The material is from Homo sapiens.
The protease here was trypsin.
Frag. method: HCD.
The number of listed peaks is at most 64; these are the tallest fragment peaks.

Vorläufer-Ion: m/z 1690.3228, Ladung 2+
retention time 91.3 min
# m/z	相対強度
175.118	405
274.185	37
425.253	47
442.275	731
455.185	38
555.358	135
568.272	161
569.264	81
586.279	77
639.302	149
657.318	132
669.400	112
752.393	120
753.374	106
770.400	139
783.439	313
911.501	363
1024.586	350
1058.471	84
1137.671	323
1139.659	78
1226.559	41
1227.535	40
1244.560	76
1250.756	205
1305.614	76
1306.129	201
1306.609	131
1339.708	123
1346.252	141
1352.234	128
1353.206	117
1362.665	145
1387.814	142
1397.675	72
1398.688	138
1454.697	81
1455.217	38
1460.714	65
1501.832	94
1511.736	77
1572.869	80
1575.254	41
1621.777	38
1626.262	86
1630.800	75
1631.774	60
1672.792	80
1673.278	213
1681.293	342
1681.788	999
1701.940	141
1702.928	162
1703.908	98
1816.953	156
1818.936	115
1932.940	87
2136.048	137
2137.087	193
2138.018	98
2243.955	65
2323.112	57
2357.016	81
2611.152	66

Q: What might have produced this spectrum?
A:
- ETGANLAIC(cam)QWGFDDEANHLLLQNNLPAVR (0.99)

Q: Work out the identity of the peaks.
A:
y_1	175.118
y_2	274.185
y_4-NH3	425.253
y_4	442.275
b_5-H2O	455.185
y_5	555.358
b_6-H2O	568.272
b_6-NH3	569.264
b_6	586.279
b_7-H2O	639.302
b_7	657.318
y_6	669.400
b_8-H2O	752.393
b_8-NH3	753.374
b_8	770.400
y_7	783.439
y_8	911.501
y_9	1024.586
b_10	1058.471
y_10	1137.671
b_11-H2O	1226.559
b_11-NH3	1227.535
b_11	1244.560
y_11	1250.756
y_22^2+	1305.614
y_12	1387.814
y_24^2+	1397.675
b_26-H2O^2+	1460.714
y_13	1501.832
y_14	1572.869
y_28^2+	1575.254
prec-H2O^2+	1681.293
prec-NH3^2+	1681.788
y_15	1701.940
y_16	1816.953
y_19	2136.048

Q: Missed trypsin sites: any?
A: Zero.